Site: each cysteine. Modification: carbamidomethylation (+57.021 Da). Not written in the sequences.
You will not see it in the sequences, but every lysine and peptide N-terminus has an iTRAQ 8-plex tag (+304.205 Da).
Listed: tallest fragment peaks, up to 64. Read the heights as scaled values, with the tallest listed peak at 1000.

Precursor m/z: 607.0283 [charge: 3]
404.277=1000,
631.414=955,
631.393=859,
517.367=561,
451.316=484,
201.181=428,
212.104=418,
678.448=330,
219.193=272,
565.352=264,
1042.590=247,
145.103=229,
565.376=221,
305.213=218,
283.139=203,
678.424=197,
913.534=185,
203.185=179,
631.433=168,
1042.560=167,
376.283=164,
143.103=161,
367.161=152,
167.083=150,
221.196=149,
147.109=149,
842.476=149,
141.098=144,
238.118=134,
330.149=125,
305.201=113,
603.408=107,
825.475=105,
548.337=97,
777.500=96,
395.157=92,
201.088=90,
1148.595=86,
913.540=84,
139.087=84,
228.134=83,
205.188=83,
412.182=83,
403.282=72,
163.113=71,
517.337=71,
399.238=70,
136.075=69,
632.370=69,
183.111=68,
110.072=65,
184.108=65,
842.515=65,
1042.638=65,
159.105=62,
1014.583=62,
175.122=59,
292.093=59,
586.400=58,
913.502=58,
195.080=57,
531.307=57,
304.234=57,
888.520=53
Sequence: VLNPNAEVLNK
Reliability: 99%
Monoisotopic mass: 1818.0825 Da | Precursor mass error: -10.6 ppm | Matched intensity: 44% | Bonds covered: 9 of 10 | Neutral mass: 1818.063 Da | Residues the ladder does not order: P4-N5
Explained peaks:
internal PNA 283.139
intact tag 305.213
a1 376.283
b1 404.277
internal PNAE 412.182
y1 451.316
b2 517.367
y2-NH3 548.337
y2 565.352
a3 603.408
b3 631.414
y3 678.448
y4 777.500
b5-NH3 825.475
b5 842.515
b6 913.540
a7 1014.583
b7 1042.590

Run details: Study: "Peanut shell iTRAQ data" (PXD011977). This one is from Arachis hypogaea. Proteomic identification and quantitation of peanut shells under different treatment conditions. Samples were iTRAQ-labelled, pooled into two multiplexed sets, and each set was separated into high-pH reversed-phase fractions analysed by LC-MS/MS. Conditions of this sample: run type: fraction series; material: shell; extract: high-pH reversed-phase peptide fraction; itraq channels: mixed treatment conditions. Proteins were proteolysed with trypsin. For these measurements the instrument was TripleTOF 5600.